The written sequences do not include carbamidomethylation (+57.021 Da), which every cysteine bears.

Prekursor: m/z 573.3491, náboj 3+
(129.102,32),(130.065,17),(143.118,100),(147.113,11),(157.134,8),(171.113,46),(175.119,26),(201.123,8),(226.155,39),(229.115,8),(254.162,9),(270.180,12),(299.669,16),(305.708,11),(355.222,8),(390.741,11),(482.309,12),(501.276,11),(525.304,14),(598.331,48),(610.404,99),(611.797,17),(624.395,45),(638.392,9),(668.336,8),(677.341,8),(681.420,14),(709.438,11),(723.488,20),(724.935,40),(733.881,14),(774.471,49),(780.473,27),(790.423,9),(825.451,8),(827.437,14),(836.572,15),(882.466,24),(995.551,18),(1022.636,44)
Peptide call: GLVSNPKGEIIPRPIK (near certain)
PTMs: none
Calculated monoisotopic mass: 1717.0250 Da
Share of listed intensity explained: 69%
Bond coverage: 9 of 15
Protein: DNA-directed RNA polymerase subunit beta' (rpoC, Q0RRS9)
Protein positions: 808-823
Taxon: Frankia alni
Peaks accounted for: y1-H2O (129.102) | a2 (143.118) | y1 (147.113) | b2 (171.113) | int PK (226.155) | int PR (254.162) | b3 (270.180) | y5 2+ (305.708) | int PKGEI (525.304) | y5 (610.404) | y11 2+ (624.395) | int PKGEII (638.392) | y12 2+ (681.420) | y6 (723.488) | y13 2+ (724.935) | y14 2+ (774.471) | y7 (836.572) | b9 (882.466) | b10 (995.551) | y9 (1022.636)

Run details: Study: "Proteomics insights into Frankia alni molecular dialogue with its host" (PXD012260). The biological source of the sample is Frankia alni ACN14a. The sample: strain: ACN14a. Proteolysis: trypsin. Mass spectrometer used: Q Exactive.